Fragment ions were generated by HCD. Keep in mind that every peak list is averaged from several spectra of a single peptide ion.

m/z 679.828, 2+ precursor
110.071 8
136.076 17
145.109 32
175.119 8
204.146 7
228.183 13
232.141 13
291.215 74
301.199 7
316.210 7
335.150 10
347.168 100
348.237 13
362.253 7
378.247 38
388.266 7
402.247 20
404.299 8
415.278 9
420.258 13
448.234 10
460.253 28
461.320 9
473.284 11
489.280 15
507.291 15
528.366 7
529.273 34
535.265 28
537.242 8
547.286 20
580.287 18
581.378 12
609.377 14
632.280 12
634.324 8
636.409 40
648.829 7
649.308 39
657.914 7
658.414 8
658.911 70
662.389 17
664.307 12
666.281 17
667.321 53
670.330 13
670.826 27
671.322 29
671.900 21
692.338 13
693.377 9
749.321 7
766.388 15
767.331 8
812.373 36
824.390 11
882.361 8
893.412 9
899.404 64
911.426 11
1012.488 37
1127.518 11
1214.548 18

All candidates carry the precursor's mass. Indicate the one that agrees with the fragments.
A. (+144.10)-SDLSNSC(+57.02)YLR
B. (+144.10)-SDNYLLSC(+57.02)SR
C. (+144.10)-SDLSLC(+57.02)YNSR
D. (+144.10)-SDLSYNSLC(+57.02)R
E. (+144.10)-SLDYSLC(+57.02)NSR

(+144.10)-SDLSYNSLC(+57.02)R (D). How many b and y ions does each candidate match? 9 for A, 5 for B, 9 for C, 15 for D and 6 for E.

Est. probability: 99%
Fragment ions:
136.076,imm. Y
145.109,cleaved tag
175.119,y1
204.146,a1
232.141,b1
335.150,y2
347.168,b2
448.234,y3
460.253,b3
529.273,b4-H2O
535.265,y4
547.286,b4
632.280,y5-NH3
649.308,y5
670.826,prec-H2O++
671.322,prec-NH3++
692.338,b5-H2O
812.373,y6
824.390,b6
893.412,b7-H2O
899.404,y7
911.426,b7
1012.488,y8
1127.518,y9